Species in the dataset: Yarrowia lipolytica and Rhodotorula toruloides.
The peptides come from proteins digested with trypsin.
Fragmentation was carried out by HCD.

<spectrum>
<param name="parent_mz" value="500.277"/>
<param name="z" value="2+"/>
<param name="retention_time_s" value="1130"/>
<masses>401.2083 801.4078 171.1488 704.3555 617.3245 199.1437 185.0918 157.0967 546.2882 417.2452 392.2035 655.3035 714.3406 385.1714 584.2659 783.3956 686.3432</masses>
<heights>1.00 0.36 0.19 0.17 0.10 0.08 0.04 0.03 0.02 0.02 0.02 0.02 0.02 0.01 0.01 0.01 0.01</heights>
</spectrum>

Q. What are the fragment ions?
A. y4 = 417.2452; y5 +E = 546.2882; y6 +A = 617.3245; y7 +S = 704.3555; y8 +P = 801.4078; y8^2 = 401.2083; b2 +VV = 199.1437; y7-H2O = 686.3432; y8-H2O = 783.3956; y8-H2O^2 = 392.2035; a2 = 171.1488; internal PS-CO = 157.0967; internal PS = 185.0918; internal PSAE = 385.1714; internal PSAEAQ = 584.2659

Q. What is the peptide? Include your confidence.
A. VVPSAEAQAK, 0.99

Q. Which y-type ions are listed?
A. y4, y5, y6, y7 and y8.

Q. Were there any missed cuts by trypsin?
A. No missed sites.